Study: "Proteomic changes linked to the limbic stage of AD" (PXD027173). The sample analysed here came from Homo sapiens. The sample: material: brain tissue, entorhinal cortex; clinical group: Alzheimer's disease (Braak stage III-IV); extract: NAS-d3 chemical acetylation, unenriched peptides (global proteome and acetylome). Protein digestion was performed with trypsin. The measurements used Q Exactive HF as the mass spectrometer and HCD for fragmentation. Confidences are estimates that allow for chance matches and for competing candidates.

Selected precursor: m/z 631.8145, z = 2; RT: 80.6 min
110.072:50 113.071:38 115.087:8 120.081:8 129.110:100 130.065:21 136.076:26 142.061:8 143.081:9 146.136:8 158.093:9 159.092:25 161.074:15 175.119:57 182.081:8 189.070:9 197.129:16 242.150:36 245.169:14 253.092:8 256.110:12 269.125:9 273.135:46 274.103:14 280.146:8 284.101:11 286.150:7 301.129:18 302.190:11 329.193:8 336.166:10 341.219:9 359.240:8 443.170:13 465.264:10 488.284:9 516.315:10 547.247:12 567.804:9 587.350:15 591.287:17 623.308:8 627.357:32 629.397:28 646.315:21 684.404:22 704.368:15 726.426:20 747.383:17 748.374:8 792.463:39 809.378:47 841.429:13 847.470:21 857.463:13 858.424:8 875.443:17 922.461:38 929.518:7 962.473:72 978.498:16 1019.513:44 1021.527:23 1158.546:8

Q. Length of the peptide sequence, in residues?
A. A total of 10 residues.

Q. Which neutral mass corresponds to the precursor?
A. 1261.614 Da, obtained as 2 × (m/z − 1.00728).

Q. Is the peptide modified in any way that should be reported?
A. No.

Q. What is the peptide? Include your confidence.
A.
  MSDHYLEVLR (0.99)

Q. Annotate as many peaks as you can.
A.
175.119,y1 +R
516.315,y4 +EVL
629.397,y5 +L
792.463,y6 +Y
929.518,y7 +H
465.264,y7++
158.093,y1-NH3
110.072,Imm-H
136.076,Imm-Y